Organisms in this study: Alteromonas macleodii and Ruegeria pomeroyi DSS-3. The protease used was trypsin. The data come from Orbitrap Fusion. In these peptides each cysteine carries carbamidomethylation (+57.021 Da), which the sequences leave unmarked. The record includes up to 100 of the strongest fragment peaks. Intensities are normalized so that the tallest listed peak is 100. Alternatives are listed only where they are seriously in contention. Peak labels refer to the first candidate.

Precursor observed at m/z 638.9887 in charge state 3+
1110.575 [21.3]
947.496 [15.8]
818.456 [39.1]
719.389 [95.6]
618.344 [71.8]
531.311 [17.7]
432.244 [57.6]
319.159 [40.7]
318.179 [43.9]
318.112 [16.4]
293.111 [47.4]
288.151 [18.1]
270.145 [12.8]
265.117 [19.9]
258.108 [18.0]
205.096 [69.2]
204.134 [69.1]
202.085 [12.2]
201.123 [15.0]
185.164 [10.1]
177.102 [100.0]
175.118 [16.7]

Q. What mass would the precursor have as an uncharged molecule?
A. Neutral mass: 1913.944 Da; formula: (m/z − 1.00728) × 3.

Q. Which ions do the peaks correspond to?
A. 204.134: y2, 319.159: y3, 432.244: y4, 531.311: y5, 618.344: y6, 719.389: y7, 818.456: y8, 947.496: y9, 205.096: b2, 318.179: b3, 177.102: a2, 201.123: int(VT), 258.108: int(ADA), 265.117: int(YE-CO), 293.111: int(YE), 318.112: int(MAD)

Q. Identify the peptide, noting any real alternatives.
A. GFLMADAVYEVTSVLDGK
Match probability: 99%
Also possible: n/a

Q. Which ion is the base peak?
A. The signal at m/z 177.102 is annotated a2: the first 2 residues (GF), charge 1+, minus CO.

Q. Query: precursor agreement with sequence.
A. m/z (calc) = 638.9888; error = -0.1 ppm.

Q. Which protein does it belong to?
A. Probable branched-chain-amino-acid aminotransferase (SPO3604, Q5LMF9, Ruegeria pomeroyi), residues 25 to 42.

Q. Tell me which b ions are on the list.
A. b2 and b3.